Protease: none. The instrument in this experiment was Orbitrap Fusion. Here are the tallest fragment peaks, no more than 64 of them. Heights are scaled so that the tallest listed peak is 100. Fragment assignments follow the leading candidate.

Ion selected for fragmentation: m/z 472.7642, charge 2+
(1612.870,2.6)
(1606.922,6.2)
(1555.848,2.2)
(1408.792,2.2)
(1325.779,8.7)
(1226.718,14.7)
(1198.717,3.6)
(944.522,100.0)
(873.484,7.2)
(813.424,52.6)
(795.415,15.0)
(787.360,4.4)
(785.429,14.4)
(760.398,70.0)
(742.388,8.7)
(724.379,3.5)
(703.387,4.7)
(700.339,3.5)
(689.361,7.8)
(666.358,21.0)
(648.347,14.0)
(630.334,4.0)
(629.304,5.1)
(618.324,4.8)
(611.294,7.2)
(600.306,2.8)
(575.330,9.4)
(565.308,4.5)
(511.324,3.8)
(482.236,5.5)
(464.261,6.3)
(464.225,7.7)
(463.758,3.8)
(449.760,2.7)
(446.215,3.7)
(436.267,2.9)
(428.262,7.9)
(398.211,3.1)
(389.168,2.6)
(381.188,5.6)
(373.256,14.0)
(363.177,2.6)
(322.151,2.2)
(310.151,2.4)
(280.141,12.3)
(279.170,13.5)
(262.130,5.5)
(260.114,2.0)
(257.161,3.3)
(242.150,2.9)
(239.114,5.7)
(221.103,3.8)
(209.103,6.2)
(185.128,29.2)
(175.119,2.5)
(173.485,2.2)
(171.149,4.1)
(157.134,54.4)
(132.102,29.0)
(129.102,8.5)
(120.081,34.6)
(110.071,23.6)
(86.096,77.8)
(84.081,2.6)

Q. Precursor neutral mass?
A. 943.514 Da. Working: subtract the proton mass 1.00728 from the m/z, then multiply by 2.

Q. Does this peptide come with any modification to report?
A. No reportable modification.

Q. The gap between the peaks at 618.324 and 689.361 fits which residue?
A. Peak-to-peak difference 71.037; matches alanine (A), residue mass 71.037.

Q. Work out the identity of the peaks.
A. 132.102 (y1) | 279.170 (y2) | 618.324 (y5) | 689.361 (y6) | 760.398 (y7) | 873.484 (y8) | 185.128 (b2) | 464.261 (b5) | 565.308 (b6) | 666.358 (b7) | 813.424 (b8) | 742.388 (y7-H2O) | 648.347 (b7-H2O) | 795.415 (b8-H2O) | 398.211 (b8-H2O++) | 157.134 (a2) | 436.267 (a5) | 785.429 (a8) | 463.758 (precursor-H2O++) | 944.522 (precursor) | 209.103 (AH internal) | 221.103 (HT-H2O internal) | 239.114 (HT internal) | 280.141 (AAH internal) | 310.151 (AHT internal) | 381.188 (AAHT internal) | 86.096 (Imm-L/I) | 110.071 (Imm-H) | 120.081 (Imm-F)

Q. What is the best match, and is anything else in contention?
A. ALAAHTTFL, 0.99

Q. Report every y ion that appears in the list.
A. y1, y2, y5, y6, y7 and y8.

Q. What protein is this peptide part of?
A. Tumor protein p53-inducible nuclear protein 1 (TP53INP1, Q96A56), residues 175 to 183.

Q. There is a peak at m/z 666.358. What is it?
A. Ion: b7. m/z: 666.358. Corresponds to the first 7 residues (ALAAHTT), charge 1+.